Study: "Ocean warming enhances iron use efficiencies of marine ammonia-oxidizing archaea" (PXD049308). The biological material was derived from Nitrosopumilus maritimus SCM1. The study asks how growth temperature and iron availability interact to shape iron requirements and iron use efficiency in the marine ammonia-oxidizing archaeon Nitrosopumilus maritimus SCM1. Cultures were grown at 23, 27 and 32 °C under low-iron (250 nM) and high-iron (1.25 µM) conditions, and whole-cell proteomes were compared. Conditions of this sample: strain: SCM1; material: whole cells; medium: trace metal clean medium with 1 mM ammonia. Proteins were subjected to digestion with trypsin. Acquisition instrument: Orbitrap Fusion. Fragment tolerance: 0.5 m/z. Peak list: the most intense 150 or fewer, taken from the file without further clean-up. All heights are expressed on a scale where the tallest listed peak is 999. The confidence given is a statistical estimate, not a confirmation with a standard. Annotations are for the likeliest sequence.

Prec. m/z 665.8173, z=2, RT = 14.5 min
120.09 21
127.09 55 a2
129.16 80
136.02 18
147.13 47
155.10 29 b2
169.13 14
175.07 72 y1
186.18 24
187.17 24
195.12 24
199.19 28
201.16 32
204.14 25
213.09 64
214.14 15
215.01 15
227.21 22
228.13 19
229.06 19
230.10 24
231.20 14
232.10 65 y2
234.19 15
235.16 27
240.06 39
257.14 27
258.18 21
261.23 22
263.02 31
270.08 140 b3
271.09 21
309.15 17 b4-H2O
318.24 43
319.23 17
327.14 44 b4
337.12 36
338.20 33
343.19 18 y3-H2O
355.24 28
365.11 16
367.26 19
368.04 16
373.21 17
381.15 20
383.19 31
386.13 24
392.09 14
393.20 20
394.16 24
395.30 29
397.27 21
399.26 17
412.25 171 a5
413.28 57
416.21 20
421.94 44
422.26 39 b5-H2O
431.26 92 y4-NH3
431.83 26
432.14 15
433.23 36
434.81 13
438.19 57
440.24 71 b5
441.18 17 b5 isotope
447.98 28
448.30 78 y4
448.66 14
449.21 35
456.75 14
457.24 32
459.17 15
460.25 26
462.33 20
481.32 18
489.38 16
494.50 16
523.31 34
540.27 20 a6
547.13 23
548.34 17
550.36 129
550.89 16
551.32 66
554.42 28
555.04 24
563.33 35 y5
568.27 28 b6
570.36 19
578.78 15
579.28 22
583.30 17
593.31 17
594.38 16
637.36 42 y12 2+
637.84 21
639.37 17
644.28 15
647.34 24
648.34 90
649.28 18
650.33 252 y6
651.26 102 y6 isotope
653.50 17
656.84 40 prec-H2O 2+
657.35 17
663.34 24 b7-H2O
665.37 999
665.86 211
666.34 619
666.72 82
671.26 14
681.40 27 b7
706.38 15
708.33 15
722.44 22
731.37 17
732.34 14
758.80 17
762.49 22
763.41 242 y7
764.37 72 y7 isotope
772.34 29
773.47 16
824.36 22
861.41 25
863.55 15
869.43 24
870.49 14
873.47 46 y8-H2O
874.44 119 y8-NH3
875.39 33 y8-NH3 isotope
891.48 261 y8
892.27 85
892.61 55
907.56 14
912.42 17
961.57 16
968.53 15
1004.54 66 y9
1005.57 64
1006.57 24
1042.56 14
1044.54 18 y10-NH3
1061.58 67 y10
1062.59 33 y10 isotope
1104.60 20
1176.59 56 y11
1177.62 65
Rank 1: GPDGLQLSDSEGR (confident, 99%)
Modifications: none
Bond coverage: 11 of 12
Protein's organism: Nitrosopumilus maritimus